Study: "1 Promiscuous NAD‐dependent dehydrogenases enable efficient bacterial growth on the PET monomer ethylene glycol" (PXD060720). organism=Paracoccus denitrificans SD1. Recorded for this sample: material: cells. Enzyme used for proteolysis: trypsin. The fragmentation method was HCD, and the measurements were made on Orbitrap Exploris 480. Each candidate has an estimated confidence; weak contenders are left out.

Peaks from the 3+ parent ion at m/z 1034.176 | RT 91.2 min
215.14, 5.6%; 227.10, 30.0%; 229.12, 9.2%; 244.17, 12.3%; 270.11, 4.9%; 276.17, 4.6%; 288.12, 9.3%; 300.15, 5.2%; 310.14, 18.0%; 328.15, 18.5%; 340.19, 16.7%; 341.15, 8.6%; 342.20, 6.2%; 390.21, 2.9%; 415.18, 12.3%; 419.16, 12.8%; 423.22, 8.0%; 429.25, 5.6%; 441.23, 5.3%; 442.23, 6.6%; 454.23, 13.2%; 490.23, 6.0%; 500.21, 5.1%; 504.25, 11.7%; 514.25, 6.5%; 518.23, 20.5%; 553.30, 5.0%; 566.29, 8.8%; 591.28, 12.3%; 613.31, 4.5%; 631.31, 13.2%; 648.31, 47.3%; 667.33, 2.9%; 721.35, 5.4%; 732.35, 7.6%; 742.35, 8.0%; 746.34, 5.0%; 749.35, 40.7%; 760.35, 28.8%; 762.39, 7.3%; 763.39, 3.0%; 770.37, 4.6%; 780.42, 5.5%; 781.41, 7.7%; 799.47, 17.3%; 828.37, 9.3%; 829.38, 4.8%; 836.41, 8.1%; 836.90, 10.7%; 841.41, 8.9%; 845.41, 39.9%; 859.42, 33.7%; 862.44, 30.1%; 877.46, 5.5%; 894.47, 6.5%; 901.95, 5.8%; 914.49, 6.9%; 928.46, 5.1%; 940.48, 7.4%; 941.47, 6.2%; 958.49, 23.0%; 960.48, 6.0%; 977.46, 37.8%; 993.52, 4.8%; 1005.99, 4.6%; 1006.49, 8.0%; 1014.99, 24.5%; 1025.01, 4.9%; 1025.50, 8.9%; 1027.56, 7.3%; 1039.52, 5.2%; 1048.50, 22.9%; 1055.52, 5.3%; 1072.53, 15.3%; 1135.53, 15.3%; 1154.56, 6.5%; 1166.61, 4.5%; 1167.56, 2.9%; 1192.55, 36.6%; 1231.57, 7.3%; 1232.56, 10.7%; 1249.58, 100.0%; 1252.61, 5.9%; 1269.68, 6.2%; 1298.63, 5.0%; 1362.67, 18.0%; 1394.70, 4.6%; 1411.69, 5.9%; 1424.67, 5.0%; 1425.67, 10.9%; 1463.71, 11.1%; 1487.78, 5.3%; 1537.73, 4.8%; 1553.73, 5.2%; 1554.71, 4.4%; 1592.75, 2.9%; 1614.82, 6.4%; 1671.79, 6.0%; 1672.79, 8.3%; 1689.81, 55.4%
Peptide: ASEMVLEVVNPELPETIGGSADLTGSNNTR
Estimated confidence: secure
Runners-up: nothing close
Modifications: none; Calculated monoisotopic mass: 3099.5030 Da; Bonds covered: 25 of 29; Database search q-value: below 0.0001; Protein match: Transketolase (Pden_1275, A1B1I6); Protein positions: 363-392; Species: Paracoccus denitrificans; Stretches of unproven order: A1-E3, P11-E12, T29-R30
Fragment matches: 215.14 = internal TI, 227.10 = internal PE, 229.12 = internal EV, 270.11 = b3-H2O, 276.17 = y2, 288.12 = b3, 300.15 = internal ADL, 310.14 = internal PET-H2O, 328.15 = internal PET, 340.19 = internal PEL, 341.15 = internal NPE, 342.20 = internal VLE, 390.21 = y3, 419.16 = b4, 441.23 = internal LPET, 442.23 = internal EVVN, 454.23 = internal NPEL, 490.23 = a5, 500.21 = b5-H2O, 504.25 = y4, 518.23 = b5, 591.28 = y5, 613.31 = b6-H2O, 631.31 = b6, 648.31 = y6, 667.33 = internal PELPET, 732.35 = y15 2+, 742.35 = b7-H2O, 749.35 = y7, 760.35 = b7, 836.41 = y17-H2O 2+, 836.90 = y17-H2O 2+ isotope, 841.41 = b8-H2O, 845.41 = y17 2+, 859.42 = b8, 862.44 = y8, 901.95 = y18 2+, 940.48 = b9-H2O, 958.49 = b9, 977.46 = y9, 1005.99 = y20-H2O 2+, 1006.49 = y20-H2O 2+ isotope, 1014.99 = y20 2+, 1048.50 = y10, 1072.53 = b10, 1135.53 = y11, 1192.55 = y12, 1231.57 = y13-H2O, 1232.56 = y13-NH3, 1249.58 = y13, 1298.63 = b12, 1362.67 = y14, 1394.70 = b13-NH3, 1463.71 = y15, 1592.75 = y16, 1671.79 = y17-H2O, 1672.79 = y17-H2O isotope, 1689.81 = y17
Further peaks fit a co-eluting peptide: VLAGLSEEELLDPNLGSALK, 2+, precursor 1034.56. Ions: 799.47 = y8, 914.49 = y9, 928.46 = b9, 1614.82 = y15